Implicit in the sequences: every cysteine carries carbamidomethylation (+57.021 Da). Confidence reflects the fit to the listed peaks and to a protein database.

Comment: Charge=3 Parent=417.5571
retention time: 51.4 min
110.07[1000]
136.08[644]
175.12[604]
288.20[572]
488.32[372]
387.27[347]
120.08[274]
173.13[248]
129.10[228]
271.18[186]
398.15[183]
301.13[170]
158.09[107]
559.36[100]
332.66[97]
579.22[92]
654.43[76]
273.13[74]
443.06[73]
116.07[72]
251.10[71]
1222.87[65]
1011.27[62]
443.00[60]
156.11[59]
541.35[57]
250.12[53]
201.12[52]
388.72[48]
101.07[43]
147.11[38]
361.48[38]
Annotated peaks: 175.12 y1 +R | 288.20 y2 +L | 387.27 y3 +V | 488.32 y4 +T | 559.36 y5 +A | 579.22 b4 | 158.09 y1-NH3 | 271.18 y2-NH3 | 541.35 y5-H2O | 654.43 y6-H2O | 398.15 b3-H2O | 251.10 a2 | 173.13 int(TV-CO) | 201.12 int(TV) | 273.13 int(YH-CO) | 301.13 int(YH) | 110.07 imm(H) | 136.08 imm(Y)
Best match: DYHYLATVLR 99%
Precursor mass error: +3.2 ppm | Bond coverage: 6 of 9 | Source protein: Ribosomal RNA small subunit methyltransferase E (FUT82_16505, A0A0B7GXN5) | Position in protein: 22-31 | Observed mass: 1249.649 Da

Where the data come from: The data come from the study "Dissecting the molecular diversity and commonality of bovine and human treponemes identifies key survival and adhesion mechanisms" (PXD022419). Conditions of this sample: material: cell pellet. The protein sample was treated with trypsin for digestion. The mass spectrometer was Q Exactive.